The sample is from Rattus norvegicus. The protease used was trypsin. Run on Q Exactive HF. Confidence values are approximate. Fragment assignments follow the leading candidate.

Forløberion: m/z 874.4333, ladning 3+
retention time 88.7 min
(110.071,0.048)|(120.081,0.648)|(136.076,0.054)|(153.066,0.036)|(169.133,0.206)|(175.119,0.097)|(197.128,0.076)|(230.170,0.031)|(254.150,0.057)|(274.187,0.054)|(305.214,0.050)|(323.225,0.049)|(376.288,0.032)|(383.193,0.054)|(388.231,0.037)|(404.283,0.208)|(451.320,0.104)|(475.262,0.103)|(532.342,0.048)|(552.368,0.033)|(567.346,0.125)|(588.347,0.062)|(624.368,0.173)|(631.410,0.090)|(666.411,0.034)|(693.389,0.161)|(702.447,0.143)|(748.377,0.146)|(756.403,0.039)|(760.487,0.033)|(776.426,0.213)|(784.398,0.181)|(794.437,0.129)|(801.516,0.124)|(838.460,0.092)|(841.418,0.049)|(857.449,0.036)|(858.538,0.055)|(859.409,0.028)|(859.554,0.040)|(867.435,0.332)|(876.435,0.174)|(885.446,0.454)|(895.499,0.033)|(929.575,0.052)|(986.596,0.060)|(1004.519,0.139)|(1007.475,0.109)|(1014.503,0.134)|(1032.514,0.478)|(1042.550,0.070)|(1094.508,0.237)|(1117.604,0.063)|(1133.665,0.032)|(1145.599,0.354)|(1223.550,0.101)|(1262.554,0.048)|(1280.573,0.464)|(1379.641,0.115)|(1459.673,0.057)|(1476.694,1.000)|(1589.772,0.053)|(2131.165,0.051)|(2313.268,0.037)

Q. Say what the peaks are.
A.
- immonium F, 120.081
- immonium Y, 136.076
- internal PV-CO, 169.133
- y1, 175.119
- internal PV, 197.128
- internal PVG, 254.150
- y2, 274.187
- cleaved tag, 305.214
- a1, 376.288
- internal PVGE, 383.193
- y3, 388.231
- b1, 404.283
- y4, 475.262
- b2, 567.346
- y5, 588.347
- b3, 624.368
- y6, 748.377
- a4, 756.403
- b4, 784.398
- a5, 857.449
- y7-NH3, 859.409
- b5-H2O, 867.435
- y7, 876.435
- b5, 885.446
- a6, 1004.519
- y8, 1007.475
- b6-H2O, 1014.503
- b6, 1032.514
- y9, 1094.508
- a7, 1117.604
- b7, 1145.599
- y10, 1223.550
- y11-H2O, 1262.554
- y11, 1280.573
- y12, 1379.641
- y13-NH3, 1459.673
- y13, 1476.694
- y14, 1589.772

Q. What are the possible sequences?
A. (tmtpro)-VYGC(cam)TFLPVGESMQC(cam)LSNVR
Confidence: near certain, 99%
Lower-ranked matches: none in contention